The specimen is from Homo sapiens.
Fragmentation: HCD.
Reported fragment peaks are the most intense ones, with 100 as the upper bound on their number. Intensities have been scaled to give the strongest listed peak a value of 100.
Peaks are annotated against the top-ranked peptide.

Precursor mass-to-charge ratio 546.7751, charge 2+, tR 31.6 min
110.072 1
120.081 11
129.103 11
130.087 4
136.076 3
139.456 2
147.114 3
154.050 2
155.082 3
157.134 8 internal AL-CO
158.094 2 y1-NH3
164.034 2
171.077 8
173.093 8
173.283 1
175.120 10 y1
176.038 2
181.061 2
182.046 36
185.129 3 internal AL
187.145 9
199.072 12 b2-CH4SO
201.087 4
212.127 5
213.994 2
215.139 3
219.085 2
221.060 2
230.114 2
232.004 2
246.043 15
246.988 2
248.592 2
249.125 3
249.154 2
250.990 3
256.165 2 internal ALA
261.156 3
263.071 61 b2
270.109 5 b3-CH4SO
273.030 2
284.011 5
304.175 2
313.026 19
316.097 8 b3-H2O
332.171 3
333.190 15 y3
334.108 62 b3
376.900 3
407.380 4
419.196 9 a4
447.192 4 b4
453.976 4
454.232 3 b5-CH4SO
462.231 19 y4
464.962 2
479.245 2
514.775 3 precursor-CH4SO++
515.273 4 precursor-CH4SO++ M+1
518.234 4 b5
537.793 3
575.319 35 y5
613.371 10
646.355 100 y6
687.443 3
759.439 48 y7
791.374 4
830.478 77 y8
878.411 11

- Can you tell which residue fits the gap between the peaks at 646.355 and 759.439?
  The step is 113.084; leucine or isoleucine (L/I) has residue mass 113.084 and matches it.

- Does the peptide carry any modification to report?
  Yes, oxidation on M2.

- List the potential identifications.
  DM(+15.99)ALALESAR (0.99)

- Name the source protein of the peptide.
  Short-chain specific acyl-CoA dehydrogenase, mitochondrial (ACADS, P16219), residues 316 to 325.

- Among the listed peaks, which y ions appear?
  y1, y3, y4, y5, y6, y7 and y8.

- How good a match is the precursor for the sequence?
  Theoretical m/z = 546.7713, thus error = +6.9 ppm.

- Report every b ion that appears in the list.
  b2, b3, b4 and b5.